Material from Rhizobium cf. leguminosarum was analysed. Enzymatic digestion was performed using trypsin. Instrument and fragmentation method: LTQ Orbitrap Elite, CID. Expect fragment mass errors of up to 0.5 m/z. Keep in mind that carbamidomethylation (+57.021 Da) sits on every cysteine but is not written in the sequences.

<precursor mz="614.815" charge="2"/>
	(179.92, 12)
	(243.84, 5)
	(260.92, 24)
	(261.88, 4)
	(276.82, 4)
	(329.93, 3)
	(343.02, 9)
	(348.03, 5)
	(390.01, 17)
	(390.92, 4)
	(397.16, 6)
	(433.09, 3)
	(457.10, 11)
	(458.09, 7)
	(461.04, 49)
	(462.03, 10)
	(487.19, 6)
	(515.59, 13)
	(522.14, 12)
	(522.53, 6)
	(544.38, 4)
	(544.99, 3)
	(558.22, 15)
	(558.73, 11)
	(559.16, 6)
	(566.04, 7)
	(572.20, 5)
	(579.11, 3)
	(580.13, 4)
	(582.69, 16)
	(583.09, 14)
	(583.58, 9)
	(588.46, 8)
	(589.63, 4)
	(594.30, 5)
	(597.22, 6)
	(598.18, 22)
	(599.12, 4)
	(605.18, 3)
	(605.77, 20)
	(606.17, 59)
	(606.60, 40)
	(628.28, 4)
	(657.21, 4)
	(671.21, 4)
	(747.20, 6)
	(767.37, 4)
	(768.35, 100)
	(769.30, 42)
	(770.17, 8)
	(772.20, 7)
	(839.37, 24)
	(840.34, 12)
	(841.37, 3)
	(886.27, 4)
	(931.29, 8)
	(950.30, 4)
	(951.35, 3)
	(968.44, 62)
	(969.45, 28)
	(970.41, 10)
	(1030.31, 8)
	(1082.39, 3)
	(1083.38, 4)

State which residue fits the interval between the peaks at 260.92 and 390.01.
Peak-to-peak difference 129.09; matches glutamate (E), residue mass 129.04.

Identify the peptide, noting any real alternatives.
IM(+15.99)EAPVDNPVK
Est. probability: 0.99

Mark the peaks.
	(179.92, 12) ?
	(243.84, 5) ?
	(260.92, 24) b2
	(261.88, 4) ?
	(276.82, 4) ?
	(329.93, 3) ?
	(343.02, 9) y3
	(348.03, 5) ?
	(390.01, 17) b3
	(390.92, 4) b3 M+1
	(397.16, 6) ?
	(433.09, 3) a4
	(457.10, 11) y4
	(458.09, 7) ?
	(461.04, 49) b4
	(462.03, 10) b4 M+1
	(487.19, 6) ?
	(515.59, 13) ?
	(522.14, 12) ?
	(522.53, 6) ?
	(544.38, 4) ?
	(544.99, 3) ?
	(558.22, 15) b5
	(558.73, 11) ?
	(559.16, 6) ?
	(566.04, 7) ?
	(572.20, 5) y5
	(579.11, 3) ?
	(580.13, 4) ?
	(582.69, 16) ?
	(583.09, 14) ?
	(583.58, 9) ?
	(588.46, 8) ?
	(589.63, 4) ?
	(594.30, 5) ?
	(597.22, 6) ?
	(598.18, 22) ?
	(599.12, 4) ?
	(605.18, 3) ?
	(605.77, 20) ?
	(606.17, 59) parent-H2O++
	(606.60, 40) parent-NH3++
	(628.28, 4) ?
	(657.21, 4) b6
	(671.21, 4) y6
	(747.20, 6) ?
	(767.37, 4) ?
	(768.35, 100) y7
	(769.30, 42) y7 M+1
	(770.17, 8) ?
	(772.20, 7) b7
	(839.37, 24) y8
	(840.34, 12) y8 M+1
	(841.37, 3) ?
	(886.27, 4) b8
	(931.29, 8) ?
	(950.30, 4) y9-H2O
	(951.35, 3) ?
	(968.44, 62) y9
	(969.45, 28) y9 M+1
	(970.41, 10) ?
	(1030.31, 8) ?
	(1082.39, 3) b10
	(1083.38, 4) ?

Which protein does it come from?
Peptidase S9 (A4U53_12765, A0A179BY94, Rhizobium leguminosarum), residues 314 to 324 (shared; other genes: 15).

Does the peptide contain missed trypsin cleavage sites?
No site was missed.